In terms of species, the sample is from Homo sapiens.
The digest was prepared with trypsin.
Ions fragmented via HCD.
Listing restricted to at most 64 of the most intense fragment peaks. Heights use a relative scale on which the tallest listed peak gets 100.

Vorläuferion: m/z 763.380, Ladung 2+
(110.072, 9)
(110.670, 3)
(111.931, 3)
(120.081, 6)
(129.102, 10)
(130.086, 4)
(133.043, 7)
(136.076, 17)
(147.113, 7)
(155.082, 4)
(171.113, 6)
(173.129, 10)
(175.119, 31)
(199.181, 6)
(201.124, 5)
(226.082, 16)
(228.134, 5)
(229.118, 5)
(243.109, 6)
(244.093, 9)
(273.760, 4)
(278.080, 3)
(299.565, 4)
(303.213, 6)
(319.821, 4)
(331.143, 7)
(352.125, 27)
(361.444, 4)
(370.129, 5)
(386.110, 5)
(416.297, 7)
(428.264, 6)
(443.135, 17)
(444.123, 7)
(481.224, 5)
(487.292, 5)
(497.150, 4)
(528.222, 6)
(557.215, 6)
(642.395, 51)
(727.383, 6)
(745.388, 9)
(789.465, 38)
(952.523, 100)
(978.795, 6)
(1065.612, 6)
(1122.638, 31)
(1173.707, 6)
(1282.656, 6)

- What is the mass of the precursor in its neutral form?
  In daltons, 1524.745, from (m/z − 1.00728) × 2.

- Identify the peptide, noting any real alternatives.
  1. ENC(+57.02)GIYFPEIKR | secure

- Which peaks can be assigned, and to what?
  120.081 [imm(F)], 133.043 [imm(C(cam))], 136.076 [imm(Y)], 171.113 [int(GI)], 175.119 [y1], 226.082 [b2-H2O], 244.093 [b2], 303.213 [y2], 331.143 [int(C(+57.02)GI)], 386.110 [b3-H2O], 416.297 [y3], 443.135 [b4-H2O], 444.123 [b4-NH3], 642.395 [y5], 789.465 [y6], 952.523 [y7], 1065.612 [y8], 1122.638 [y9], 1282.656 [y10]

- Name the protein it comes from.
  5'-nucleotidase domain-containing protein 1 (NT5DC1, Q5TFE4), residues 177 to 188.

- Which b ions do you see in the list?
  b2.

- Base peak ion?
  Ion y7 is the peak at m/z 952.523: the last 7 residues (YFPEIKR), charge 1+.

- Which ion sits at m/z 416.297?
  m/z 416.297 is assigned as y3, that is, the last 3 residues (IKR), charge 1+.